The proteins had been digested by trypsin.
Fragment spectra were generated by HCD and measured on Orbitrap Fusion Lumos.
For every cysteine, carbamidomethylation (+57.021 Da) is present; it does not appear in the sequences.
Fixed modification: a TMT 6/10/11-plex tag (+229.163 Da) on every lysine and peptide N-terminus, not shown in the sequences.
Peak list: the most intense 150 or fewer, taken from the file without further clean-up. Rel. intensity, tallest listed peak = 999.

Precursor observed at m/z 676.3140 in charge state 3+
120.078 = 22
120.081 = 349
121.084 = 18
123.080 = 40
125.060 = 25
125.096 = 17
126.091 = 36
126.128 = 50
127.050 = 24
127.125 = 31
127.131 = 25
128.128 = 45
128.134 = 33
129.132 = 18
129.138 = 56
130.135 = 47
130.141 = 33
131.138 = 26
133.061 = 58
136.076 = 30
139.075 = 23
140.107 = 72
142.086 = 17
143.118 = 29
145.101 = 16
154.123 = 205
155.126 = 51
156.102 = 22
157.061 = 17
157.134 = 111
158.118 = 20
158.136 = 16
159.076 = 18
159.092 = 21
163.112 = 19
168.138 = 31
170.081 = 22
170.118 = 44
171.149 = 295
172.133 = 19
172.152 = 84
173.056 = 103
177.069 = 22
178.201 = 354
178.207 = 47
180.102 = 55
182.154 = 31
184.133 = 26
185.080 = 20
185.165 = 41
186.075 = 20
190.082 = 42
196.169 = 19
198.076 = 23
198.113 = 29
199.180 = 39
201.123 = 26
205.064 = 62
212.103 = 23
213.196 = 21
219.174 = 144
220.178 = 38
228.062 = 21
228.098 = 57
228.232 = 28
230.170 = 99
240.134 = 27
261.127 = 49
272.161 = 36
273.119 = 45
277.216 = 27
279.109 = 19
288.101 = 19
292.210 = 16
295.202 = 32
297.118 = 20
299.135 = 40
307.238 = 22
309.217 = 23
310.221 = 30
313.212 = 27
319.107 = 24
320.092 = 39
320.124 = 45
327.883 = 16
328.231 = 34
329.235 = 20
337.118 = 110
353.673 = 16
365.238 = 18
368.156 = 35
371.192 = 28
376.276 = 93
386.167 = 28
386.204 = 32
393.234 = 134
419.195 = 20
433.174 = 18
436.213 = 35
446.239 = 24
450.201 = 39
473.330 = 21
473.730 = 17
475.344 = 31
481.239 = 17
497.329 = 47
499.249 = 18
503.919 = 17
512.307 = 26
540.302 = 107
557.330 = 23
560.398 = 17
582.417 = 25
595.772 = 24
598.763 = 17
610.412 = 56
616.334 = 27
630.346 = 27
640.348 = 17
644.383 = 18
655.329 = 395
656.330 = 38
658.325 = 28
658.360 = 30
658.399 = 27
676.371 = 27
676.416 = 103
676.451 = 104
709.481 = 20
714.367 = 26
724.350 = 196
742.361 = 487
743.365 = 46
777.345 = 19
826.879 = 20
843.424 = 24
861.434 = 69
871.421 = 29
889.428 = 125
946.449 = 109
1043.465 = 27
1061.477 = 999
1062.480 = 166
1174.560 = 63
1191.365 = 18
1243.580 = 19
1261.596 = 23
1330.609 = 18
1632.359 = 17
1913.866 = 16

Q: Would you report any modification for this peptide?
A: Yes. Modification entry: oxidation on M15.

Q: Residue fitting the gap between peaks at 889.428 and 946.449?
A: The spacing comes out at 57.021. That corresponds to glycine (G), residue mass 57.021.

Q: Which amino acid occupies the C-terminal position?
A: Asparagine [N].

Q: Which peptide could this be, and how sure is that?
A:
1) YFDSFGDLSSASAIM[Oxidation]GN	secure, 99%

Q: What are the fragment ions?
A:
mz,ion
1061.477,b7
742.361,b4
655.329,b3
120.081,imm(F)
724.350,b4-H2O
1062.480,b7 isotope
393.234,b1
889.428,b5
337.118,y3
946.449,b6
540.302,b2
173.056,y2-NH3
230.170,whole tag
861.434,a5
1174.560,b8
205.064,internal M[Oxidation]G
133.061,y1
129.138,tag reporter
126.128,tag reporter
261.127,internal IM[Oxidation]
130.135,tag reporter
743.365,b4 isotope
128.128,tag reporter
273.119,y3-CH4SO
320.124,internal FGD
190.082,y2
450.201,y4
320.092,y3-NH3
656.330,b3 isotope
272.161,internal SAI
128.134,tag reporter
130.141,tag reporter
386.204,y4-CH4SO
127.125,tag reporter
136.076,imm(Y)
871.421,b5-H2O
1043.465,b7-H2O
201.123,internal LS
131.138,tag reporter
512.307,a2
714.367,a4
127.131,tag reporter
319.107,y3-H2O
1261.596,b9
177.069,internal M[Oxidation]G-CO
419.195,internal SAIM[Oxidation]
1243.580,b9-H2O
1330.609,b10-H2O
365.238,a1
433.174,y4-NH3
129.132,tag reporter
159.076,internal SA
121.084,imm(F) isotope